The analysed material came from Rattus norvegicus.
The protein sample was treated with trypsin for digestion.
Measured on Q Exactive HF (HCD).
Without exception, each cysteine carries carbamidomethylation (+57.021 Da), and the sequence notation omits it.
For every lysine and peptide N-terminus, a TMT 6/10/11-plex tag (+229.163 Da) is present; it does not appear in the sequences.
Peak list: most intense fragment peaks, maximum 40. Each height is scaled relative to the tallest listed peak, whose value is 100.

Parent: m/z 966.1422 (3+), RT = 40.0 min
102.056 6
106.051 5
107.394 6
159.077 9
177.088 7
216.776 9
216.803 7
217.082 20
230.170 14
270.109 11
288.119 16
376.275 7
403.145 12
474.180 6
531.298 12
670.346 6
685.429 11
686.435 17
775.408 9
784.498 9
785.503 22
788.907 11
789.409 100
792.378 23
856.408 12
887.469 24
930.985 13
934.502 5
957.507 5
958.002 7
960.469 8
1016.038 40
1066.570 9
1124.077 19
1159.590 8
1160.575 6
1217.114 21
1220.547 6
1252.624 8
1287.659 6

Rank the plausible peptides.
VSDCTPAMEKPVSAVTDAN(deam)ASEAS
Posterior probability: 0.95

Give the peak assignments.
mz,ion
102.06,immonium E
106.05,y1
159.08,y2-H2O
177.09,y2
217.08,TD internal
230.17,cleaved tag
288.12,y3-H2O
403.15,TDAN(deam) internal
531.30,b3
789.41,b10 2+
792.38,b5
887.47,b12 2+
930.99,b13 2+
957.51,b14-H2O 2+
958.00,b14-NH3 2+
960.47,b7
1016.04,b15 2+
1066.57,b16 2+
1124.08,b17 2+
1159.59,b18 2+
1217.11,b19 2+
1220.55,b9
1252.62,b20 2+

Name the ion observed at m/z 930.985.
For m/z 930.985, the assignment is b13 2+: the first 13 residues (VSDCTPAMEKPVS), charge 2+.

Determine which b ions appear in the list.
b3, b5, b7, b9, b10, b12, b13, b15, b16, b17, b18, b19 and b20.